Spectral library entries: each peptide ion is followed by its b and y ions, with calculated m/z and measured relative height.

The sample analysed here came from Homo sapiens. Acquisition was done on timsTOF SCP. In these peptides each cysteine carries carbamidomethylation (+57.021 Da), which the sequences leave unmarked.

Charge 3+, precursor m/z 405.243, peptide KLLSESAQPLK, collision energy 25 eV
m/z:260.197 | rel:0.631 | id:y(2)
m/z:355.270 | rel:0.719 | id:b(3)
m/z:357.250 | rel:1.000 | id:y(3)
m/z:365.211 | rel:0.181 | id:b(7)²⁺
m/z:442.302 | rel:0.462 | id:b(4)
m/z:485.308 | rel:0.351 | id:y(4)
m/z:556.345 | rel:0.263 | id:y(5)
m/z:571.345 | rel:0.298 | id:b(5)
m/z:643.377 | rel:0.719 | id:y(6)
m/z:658.377 | rel:0.421 | id:b(6)
m/z:729.414 | rel:0.070 | id:b(7)
m/z:772.420 | rel:0.287 | id:y(7)
m/z:857.473 | rel:0.398 | id:b(8)
m/z:859.452 | rel:0.322 | id:y(8)

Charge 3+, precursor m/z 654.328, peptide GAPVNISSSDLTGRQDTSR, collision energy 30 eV
m/z:363.199 | rel:0.582 | id:y(3)
m/z:410.207 | rel:0.622 | id:y(7)²⁺
m/z:517.273 | rel:1.000 | id:y(9)²⁺
m/z:552.314 | rel:0.305 | id:b(6)
m/z:606.284 | rel:0.458 | id:y(5)
m/z:618.302 | rel:0.429 | id:y(11)²⁺
m/z:661.818 | rel:0.169 | id:y(12)²⁺
m/z:705.334 | rel:0.587 | id:y(13)²⁺
m/z:762.385 | rel:0.582 | id:y(6)
m/z:818.898 | rel:0.870 | id:y(15)²⁺
m/z:819.407 | rel:0.604 | id:y(7)
m/z:868.432 | rel:0.610 | id:y(16)²⁺
m/z:916.958 | rel:0.497 | id:y(17)²⁺

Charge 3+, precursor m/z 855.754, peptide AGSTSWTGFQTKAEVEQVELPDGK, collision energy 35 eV
m/z:404.178 | rel:0.265 | id:b(5)
m/z:416.214 | rel:1.000 | id:y(4)
m/z:507.759 | rel:0.435 | id:y(9)²⁺
m/z:529.298 | rel:0.465 | id:y(5)
m/z:590.257 | rel:0.361 | id:b(6)
m/z:658.341 | rel:0.422 | id:y(6)
m/z:662.320 | rel:0.417 | id:b(13)²⁺
m/z:691.305 | rel:0.469 | id:b(7)
m/z:721.380 | rel:0.378 | id:y(13)²⁺
m/z:726.841 | rel:0.352 | id:b(14)²⁺
m/z:757.409 | rel:0.474 | id:y(7)
m/z:771.904 | rel:0.404 | id:y(14)²⁺
m/z:776.376 | rel:0.091 | id:b(15)²⁺
m/z:835.933 | rel:0.235 | id:y(15)²⁺
m/z:840.897 | rel:0.152 | id:b(16)²⁺
m/z:885.468 | rel:0.161 | id:y(8)
m/z:895.394 | rel:0.535 | id:b(9)
m/z:904.926 | rel:0.587 | id:b(17)²⁺
m/z:909.468 | rel:0.274 | id:y(16)²⁺
m/z:937.978 | rel:0.426 | id:y(17)²⁺
m/z:954.460 | rel:0.304 | id:b(18)²⁺
m/z:988.502 | rel:0.496 | id:y(18)²⁺
m/z:1014.510 | rel:0.244 | id:y(9)
m/z:1018.982 | rel:0.509 | id:b(19)²⁺
m/z:1075.524 | rel:0.339 | id:b(20)²⁺
m/z:1081.542 | rel:0.361 | id:y(19)²⁺
m/z:1113.579 | rel:0.126 | id:y(10)
m/z:1124.501 | rel:0.222 | id:b(11)
m/z:1125.058 | rel:0.322 | id:y(20)²⁺
m/z:1181.563 | rel:0.039 | id:b(22)²⁺

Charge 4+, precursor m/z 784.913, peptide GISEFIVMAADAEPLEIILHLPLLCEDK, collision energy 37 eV
m/z:262.140 | rel:1.000 | id:y(2)
m/z:387.187 | rel:0.449 | id:b(4)
m/z:534.256 | rel:0.477 | id:b(5)
m/z:551.213 | rel:0.443 | id:y(4)
m/z:619.334 | rel:0.409 | id:y(10)²⁺
m/z:647.340 | rel:0.420 | id:b(6)
m/z:746.408 | rel:0.290 | id:b(7)
m/z:874.434 | rel:0.460 | id:y(7)
m/z:877.449 | rel:0.114 | id:b(8)
m/z:902.008 | rel:0.477 | id:y(15)²⁺
m/z:1002.048 | rel:0.455 | id:y(17)²⁺
m/z:1095.080 | rel:0.682 | id:y(19)²⁺

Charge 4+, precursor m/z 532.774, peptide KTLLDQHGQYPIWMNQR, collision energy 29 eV
m/z:417.220 | rel:0.669 | id:y(3)
m/z:418.735 | rel:1.000 | id:b(7)²⁺
m/z:511.275 | rel:0.940 | id:b(9)²⁺
m/z:548.261 | rel:0.569 | id:y(4)
m/z:571.345 | rel:0.537 | id:b(5)
m/z:592.807 | rel:0.967 | id:b(10)²⁺
m/z:618.303 | rel:0.854 | id:y(9)²⁺
m/z:641.333 | rel:0.868 | id:b(11)²⁺
m/z:715.343 | rel:0.311 | id:y(11)²⁺
m/z:734.340 | rel:0.298 | id:y(5)
m/z:893.484 | rel:0.384 | id:b(8)

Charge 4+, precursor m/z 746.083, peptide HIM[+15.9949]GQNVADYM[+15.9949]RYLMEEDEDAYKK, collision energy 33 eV
m/z:398.186 | rel:0.550 | id:b(3)
m/z:434.211 | rel:0.531 | id:b(8)²⁺
m/z:434.706 | rel:1.000 | id:y(7)²⁺
m/z:455.207 | rel:0.587 | id:b(4)
m/z:499.227 | rel:0.213 | id:y(8)²⁺
m/z:583.266 | rel:0.331 | id:b(5)
m/z:624.335 | rel:0.737 | id:y(5)
m/z:697.309 | rel:0.469 | id:b(6)
m/z:753.378 | rel:0.562 | id:y(6)
m/z:796.377 | rel:0.294 | id:b(7)
m/z:806.356 | rel:0.369 | id:b(13)²⁺
m/z:868.405 | rel:0.488 | id:y(7)
m/z:982.441 | rel:0.488 | id:b(9)
m/z:1000.442 | rel:0.744 | id:y(15)²⁺
m/z:1093.474 | rel:0.438 | id:y(17)²⁺
m/z:1126.490 | rel:0.488 | id:y(9)
m/z:1145.504 | rel:0.269 | id:b(10)

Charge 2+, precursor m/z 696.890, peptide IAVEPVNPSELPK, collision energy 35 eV
m/z:244.166 | rel:0.164 | id:y(2)
m/z:284.197 | rel:0.497 | id:b(3)
m/z:357.250 | rel:0.562 | id:y(3)
m/z:413.239 | rel:1.000 | id:b(4)
m/z:510.292 | rel:0.643 | id:b(5)
m/z:573.324 | rel:0.415 | id:y(5)
m/z:670.377 | rel:0.363 | id:y(6)
m/z:784.420 | rel:0.743 | id:y(7)
m/z:883.488 | rel:0.404 | id:y(8)
m/z:980.541 | rel:0.819 | id:y(9)
m/z:1109.584 | rel:0.216 | id:y(10)
m/z:1279.689 | rel:0.304 | id:y(12)

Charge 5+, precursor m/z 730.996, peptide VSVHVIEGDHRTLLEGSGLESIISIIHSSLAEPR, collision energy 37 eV
m/z:272.172 | rel:0.611 | id:y(2)
m/z:401.214 | rel:0.078 | id:y(3)
m/z:423.235 | rel:0.728 | id:b(4)
m/z:472.251 | rel:0.178 | id:y(4)
m/z:505.275 | rel:1.000 | id:y(9)²⁺
m/z:522.303 | rel:0.450 | id:b(5)
m/z:585.336 | rel:0.500 | id:y(5)
m/z:605.333 | rel:0.772 | id:y(11)²⁺
m/z:615.323 | rel:0.855 | id:b(11)²⁺
m/z:635.388 | rel:0.428 | id:b(6)
m/z:661.875 | rel:0.633 | id:y(12)²⁺
m/z:672.367 | rel:0.361 | id:y(6)
m/z:722.389 | rel:0.494 | id:b(13)²⁺
m/z:759.400 | rel:0.439 | id:y(7)
m/z:761.933 | rel:0.489 | id:y(14)²⁺
m/z:764.430 | rel:0.489 | id:b(7)
m/z:778.931 | rel:0.611 | id:b(14)²⁺
m/z:826.454 | rel:0.567 | id:y(15)²⁺
m/z:896.458 | rel:0.406 | id:y(8)
m/z:936.479 | rel:0.306 | id:b(9)
m/z:943.990 | rel:0.983 | id:b(18)²⁺
m/z:1009.543 | rel:0.528 | id:y(9)
m/z:1065.053 | rel:0.372 | id:b(20)²⁺
m/z:1690.396 | rel:0.050 | id:b(32)²⁺

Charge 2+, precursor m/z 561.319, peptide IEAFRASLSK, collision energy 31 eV
m/z:505.298 | rel:0.957 | id:y(5)
m/z:617.341 | rel:1.000 | id:b(5)
m/z:688.378 | rel:0.393 | id:b(6)
m/z:775.410 | rel:0.872 | id:b(7)
m/z:808.468 | rel:0.402 | id:y(7)
m/z:879.505 | rel:0.718 | id:y(8)
m/z:888.494 | rel:0.359 | id:b(8)
m/z:975.526 | rel:0.316 | id:b(9)
m/z:1008.547 | rel:0.752 | id:y(9)

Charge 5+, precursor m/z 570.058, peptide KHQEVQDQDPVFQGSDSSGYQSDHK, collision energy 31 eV
m/z:266.161 | rel:0.650 | id:b(2)
m/z:394.220 | rel:0.438 | id:b(3)
m/z:399.199 | rel:0.300 | id:y(3)
m/z:554.755 | rel:0.756 | id:b(9)²⁺
m/z:562.236 | rel:1.000 | id:y(10)²⁺
m/z:603.281 | rel:0.906 | id:b(10)²⁺
m/z:614.289 | rel:0.194 | id:y(5)
m/z:750.389 | rel:0.056 | id:b(6)
m/z:777.353 | rel:0.488 | id:y(6)
m/z:1108.502 | rel:0.387 | id:b(9)
m/z:1267.519 | rel:0.444 | id:y(12)

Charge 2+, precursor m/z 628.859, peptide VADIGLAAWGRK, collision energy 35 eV
m/z:286.140 | rel:0.706 | id:b(3)
m/z:360.235 | rel:0.206 | id:y(3)
m/z:399.224 | rel:0.478 | id:b(4)
m/z:456.245 | rel:0.158 | id:b(5)
m/z:546.315 | rel:0.531 | id:y(4)
m/z:569.329 | rel:0.303 | id:b(6)
m/z:617.352 | rel:0.531 | id:y(5)
m/z:640.366 | rel:0.614 | id:b(7)
m/z:688.389 | rel:0.838 | id:y(6)
m/z:711.404 | rel:0.281 | id:b(8)
m/z:801.473 | rel:0.434 | id:y(7)
m/z:858.494 | rel:1.000 | id:y(8)
m/z:971.578 | rel:0.426 | id:y(9)
m/z:1086.605 | rel:0.250 | id:y(10)
m/z:1157.643 | rel:0.312 | id:y(11)

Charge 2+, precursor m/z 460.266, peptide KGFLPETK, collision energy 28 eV
m/z:333.192 | rel:0.428 | id:b(3)
m/z:377.203 | rel:0.335 | id:y(3)
m/z:446.276 | rel:1.000 | id:b(4)
m/z:474.256 | rel:0.939 | id:y(4)
m/z:543.329 | rel:0.354 | id:b(5)
m/z:587.340 | rel:0.349 | id:y(5)
m/z:672.372 | rel:0.256 | id:b(6)
m/z:734.408 | rel:0.632 | id:y(6)
m/z:773.419 | rel:0.293 | id:b(7)
m/z:791.430 | rel:0.302 | id:y(7)

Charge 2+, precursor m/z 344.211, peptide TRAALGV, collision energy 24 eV
m/z:258.156 | rel:0.443 | id:b(2)
m/z:329.193 | rel:0.279 | id:b(3)
m/z:400.230 | rel:1.000 | id:b(4)
m/z:513.314 | rel:0.342 | id:b(5)
m/z:570.336 | rel:0.607 | id:b(6)

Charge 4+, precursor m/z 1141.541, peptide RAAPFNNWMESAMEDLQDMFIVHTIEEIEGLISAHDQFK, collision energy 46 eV
m/z:299.183 | rel:0.548 | id:b(3)
m/z:422.240 | rel:0.229 | id:y(3)
m/z:479.238 | rel:0.637 | id:b(8)²⁺
m/z:537.267 | rel:0.287 | id:y(4)
m/z:544.758 | rel:0.542 | id:b(9)²⁺
m/z:558.296 | rel:0.688 | id:y(10)²⁺
m/z:652.796 | rel:0.796 | id:b(11)²⁺
m/z:657.347 | rel:0.395 | id:b(6)
m/z:674.326 | rel:0.318 | id:y(5)
m/z:688.314 | rel:0.611 | id:b(12)²⁺
m/z:771.390 | rel:0.318 | id:b(7)
m/z:818.356 | rel:0.701 | id:b(14)²⁺
m/z:832.395 | rel:0.465 | id:y(7)
m/z:932.411 | rel:1.000 | id:b(16)²⁺
m/z:957.469 | rel:0.255 | id:b(8)
m/z:996.441 | rel:0.592 | id:b(17)²⁺
m/z:1033.531 | rel:0.414 | id:y(18)²⁺
m/z:1115.584 | rel:0.420 | id:y(10)
m/z:1217.552 | rel:0.446 | id:b(10)
m/z:1350.671 | rel:0.764 | id:y(23)²⁺
m/z:1418.138 | rel:0.338 | id:b(24)²⁺